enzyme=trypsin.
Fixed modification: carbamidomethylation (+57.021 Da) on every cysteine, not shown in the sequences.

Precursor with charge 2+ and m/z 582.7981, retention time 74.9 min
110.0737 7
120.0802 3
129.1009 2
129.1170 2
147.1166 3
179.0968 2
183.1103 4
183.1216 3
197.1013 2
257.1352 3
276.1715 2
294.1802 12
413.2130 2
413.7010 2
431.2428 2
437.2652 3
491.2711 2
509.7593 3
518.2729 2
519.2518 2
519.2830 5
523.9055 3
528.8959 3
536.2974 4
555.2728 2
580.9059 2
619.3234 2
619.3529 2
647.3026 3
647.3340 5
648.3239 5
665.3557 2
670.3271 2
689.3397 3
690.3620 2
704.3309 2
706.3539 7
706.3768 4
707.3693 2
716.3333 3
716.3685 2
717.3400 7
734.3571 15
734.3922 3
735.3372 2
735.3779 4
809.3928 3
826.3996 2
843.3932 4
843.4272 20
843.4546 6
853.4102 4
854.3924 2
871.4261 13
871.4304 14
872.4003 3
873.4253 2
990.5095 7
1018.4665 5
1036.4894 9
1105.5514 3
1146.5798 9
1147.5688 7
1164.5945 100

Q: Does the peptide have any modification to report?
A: Modifications to report: none.

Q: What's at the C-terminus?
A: Lysine (K).

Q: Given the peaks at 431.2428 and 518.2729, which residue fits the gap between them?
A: Gap of 87.0301 observed, consistent with residue mass 87.0320 for serine (S).

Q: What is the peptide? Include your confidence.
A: RAQYQSHFK
Chance of being right: 0.99
Also possible: none found

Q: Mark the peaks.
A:
- parent, 1164.5945
- a7, 843.4272
- b6, 734.3571
- b7, 871.4261
- y2, 294.1802
- imm. H, 110.0737
- b6-NH3, 717.3400
- b8, 1018.4665
- b5, 647.3340
- b7-H2O, 853.4102
- imm. F, 120.0802
- b6-H2O, 716.3333
- y6, 809.3928
- y1-H2O, 129.1009
- y2-H2O, 276.1715
- b7-NH3, 854.3924
- y4, 518.2729
- y3, 431.2428